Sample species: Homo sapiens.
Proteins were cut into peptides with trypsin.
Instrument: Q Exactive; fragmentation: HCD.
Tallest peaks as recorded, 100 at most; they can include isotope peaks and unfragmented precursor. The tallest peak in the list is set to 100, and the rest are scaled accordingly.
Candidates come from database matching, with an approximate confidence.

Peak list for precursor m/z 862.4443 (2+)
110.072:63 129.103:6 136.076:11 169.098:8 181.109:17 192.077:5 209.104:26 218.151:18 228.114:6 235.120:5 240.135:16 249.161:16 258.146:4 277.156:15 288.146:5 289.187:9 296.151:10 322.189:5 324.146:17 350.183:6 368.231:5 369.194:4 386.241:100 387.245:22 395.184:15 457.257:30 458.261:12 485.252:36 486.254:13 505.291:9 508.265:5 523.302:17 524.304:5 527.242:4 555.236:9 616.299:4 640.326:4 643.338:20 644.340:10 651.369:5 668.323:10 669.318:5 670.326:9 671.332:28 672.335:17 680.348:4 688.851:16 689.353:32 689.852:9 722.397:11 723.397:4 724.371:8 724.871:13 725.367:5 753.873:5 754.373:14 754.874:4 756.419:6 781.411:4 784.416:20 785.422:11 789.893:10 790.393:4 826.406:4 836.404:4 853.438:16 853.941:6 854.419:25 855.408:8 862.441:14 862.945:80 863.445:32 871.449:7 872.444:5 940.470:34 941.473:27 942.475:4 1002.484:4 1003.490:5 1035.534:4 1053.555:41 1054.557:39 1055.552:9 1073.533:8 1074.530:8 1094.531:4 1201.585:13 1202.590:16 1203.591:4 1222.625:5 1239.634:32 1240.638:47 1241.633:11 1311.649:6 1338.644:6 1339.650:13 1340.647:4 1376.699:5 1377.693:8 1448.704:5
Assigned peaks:
110.072  H immonium
129.103  y1-H2O
136.076  Y immonium
169.098  internal PA
181.109  internal AH-CO
209.104  internal AH
218.151  y2
235.120  internal HP
240.135  internal PAA
249.161  a2
277.156  b2
289.187  y3
296.151  internal HW-CO
322.189  internal LAH
324.146  internal HW
368.231  y4-H2O
386.241  y4
387.245  y4 isotope
395.184  internal AHW
457.257  a4
458.261  a4 isotope
485.252  b4
486.254  b4 isotope
508.265  internal LAHW
523.302  y5
524.304  y5 isotope
643.338  a5
644.340  a5 isotope
671.332  b5
672.335  b5 isotope
688.851  y12++
722.397  y7
723.397  y7 isotope
724.371  y13++
753.873  b13++
756.419  a6
784.416  b6
785.422  b6 isotope
836.404  y8-NH3
853.438  y8
862.441  precursor++
871.449  b7
940.470  y9
941.473  y9 isotope
942.475  y9 2nd isotope
1002.484  b8
1003.490  b8 isotope
1053.555  y10
1054.557  y10 isotope
1055.552  y10 2nd isotope
1073.533  b9
1074.530  b9 isotope
1201.585  b10
1202.590  b10 isotope
1203.591  b10 2nd isotope
1239.634  y11
1240.638  y11 isotope
1241.633  y11 2nd isotope
1338.644  b11
1376.699  y12
1377.693  y12 isotope
Proposed peptide: YLAHWLSMAQHPAAK, 0.99
PTMs: none
Elemental formula: C80H118N22O19S
Monoisotopic mass: 1722.8664 Da
Error: +4.4 ppm
Matched intensity: 72%
Bonds covered: 12 of 14
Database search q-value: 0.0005
Protein: Phosphoenolpyruvate carboxykinase, cytosolic [GTP] (PCK1, P35558)
Protein positions: 493-507
Organism: Homo sapiens